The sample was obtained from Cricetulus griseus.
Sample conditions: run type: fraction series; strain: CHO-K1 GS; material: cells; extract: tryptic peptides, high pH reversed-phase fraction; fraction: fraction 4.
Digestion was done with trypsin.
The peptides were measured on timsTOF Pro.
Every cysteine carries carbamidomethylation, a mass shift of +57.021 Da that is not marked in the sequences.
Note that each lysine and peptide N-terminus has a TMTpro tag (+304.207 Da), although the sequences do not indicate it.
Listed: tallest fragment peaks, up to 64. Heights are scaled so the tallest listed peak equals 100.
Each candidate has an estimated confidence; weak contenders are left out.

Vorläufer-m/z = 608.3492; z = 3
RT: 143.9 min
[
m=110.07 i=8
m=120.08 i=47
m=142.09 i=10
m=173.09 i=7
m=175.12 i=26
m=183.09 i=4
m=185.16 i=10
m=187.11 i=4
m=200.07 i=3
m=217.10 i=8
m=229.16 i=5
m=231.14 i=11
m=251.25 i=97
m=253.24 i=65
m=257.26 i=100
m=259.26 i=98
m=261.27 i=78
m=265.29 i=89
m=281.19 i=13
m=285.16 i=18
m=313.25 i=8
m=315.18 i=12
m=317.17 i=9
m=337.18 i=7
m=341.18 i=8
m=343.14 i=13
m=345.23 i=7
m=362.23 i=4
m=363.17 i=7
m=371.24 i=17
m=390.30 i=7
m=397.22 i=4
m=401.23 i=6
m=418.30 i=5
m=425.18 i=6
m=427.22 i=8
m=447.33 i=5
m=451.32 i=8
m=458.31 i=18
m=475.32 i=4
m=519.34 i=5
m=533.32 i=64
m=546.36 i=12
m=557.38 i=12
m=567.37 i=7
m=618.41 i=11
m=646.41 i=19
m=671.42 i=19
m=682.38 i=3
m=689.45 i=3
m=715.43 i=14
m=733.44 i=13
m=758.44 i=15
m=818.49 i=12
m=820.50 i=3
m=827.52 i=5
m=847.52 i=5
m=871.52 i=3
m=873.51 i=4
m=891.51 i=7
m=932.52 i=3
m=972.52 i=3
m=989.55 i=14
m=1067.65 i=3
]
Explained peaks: 120.08 -> immonium F; 390.30 -> a1; 401.23 -> y7-NH3²⁺; 418.30 -> b1; 458.31 -> y4; 533.32 -> b2; 557.38 -> y5; 618.41 -> a3; 646.41 -> b3; 671.42 -> y6; 715.43 -> b4-H2O; 733.44 -> b4; 818.49 -> y7; 873.51 -> b6-H2O; 891.51 -> b6; 932.52 -> y8; 972.52 -> y9-NH3; 989.55 -> y9
Ranking:
1. LDLSTGNFNVLAVR [high]
Modified residues: only the fixed ones | Molecular formula: C75[13C]7H136N20[15N]2O24 | Calculated monoisotopic mass: 1822.0273 Da | Precursor error: -0.9 ppm | Matched intensity: 25% | Backbone bonds with an ion: 10 of 13 | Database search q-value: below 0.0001 | Observed mass: 1822.026 Da